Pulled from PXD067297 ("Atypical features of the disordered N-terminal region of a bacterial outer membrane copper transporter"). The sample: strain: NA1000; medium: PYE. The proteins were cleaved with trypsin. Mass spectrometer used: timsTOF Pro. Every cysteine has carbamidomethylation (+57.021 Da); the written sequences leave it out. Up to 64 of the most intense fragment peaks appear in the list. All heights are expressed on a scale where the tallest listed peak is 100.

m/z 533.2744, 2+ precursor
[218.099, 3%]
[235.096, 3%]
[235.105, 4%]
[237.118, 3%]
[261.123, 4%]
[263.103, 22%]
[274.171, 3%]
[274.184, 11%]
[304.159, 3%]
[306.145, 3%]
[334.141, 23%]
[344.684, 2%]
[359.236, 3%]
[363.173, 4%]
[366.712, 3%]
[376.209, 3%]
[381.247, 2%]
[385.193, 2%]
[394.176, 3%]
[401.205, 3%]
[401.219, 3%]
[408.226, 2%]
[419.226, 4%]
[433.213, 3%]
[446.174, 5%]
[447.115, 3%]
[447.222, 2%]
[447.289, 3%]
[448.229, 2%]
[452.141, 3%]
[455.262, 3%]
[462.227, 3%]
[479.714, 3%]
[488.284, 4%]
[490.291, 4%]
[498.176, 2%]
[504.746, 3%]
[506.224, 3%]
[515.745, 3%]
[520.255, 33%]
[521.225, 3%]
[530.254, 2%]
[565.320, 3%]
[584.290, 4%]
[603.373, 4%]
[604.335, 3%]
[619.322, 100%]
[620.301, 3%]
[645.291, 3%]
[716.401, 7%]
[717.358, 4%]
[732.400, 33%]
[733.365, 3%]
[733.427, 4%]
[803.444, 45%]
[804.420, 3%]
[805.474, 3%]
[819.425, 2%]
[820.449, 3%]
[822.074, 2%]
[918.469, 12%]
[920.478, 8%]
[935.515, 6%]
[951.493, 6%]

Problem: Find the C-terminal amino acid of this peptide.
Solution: Arginine, i.e. R.

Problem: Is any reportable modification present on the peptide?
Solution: Negative.

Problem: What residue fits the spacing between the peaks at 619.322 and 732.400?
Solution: Peak-to-peak difference 113.078; matches leucine or isoleucine (L/I), residue mass 113.084.

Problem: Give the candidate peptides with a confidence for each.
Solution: FDAIVMDVR (high, 99%)

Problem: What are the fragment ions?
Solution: a2 235.105; b2 263.103; y2 274.184; a3 306.145; b3 334.141; y6(2+) 366.712; a4 419.226; b4 447.222; y4 520.255; y5 619.322; y6 732.400; y7 803.444; y8 918.469

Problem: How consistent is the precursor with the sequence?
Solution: Using the theoretical m/z of 533.2735, one obtains an error of +1.7 ppm.

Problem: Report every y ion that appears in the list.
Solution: y2, y4, y5, y6, y7 and y8.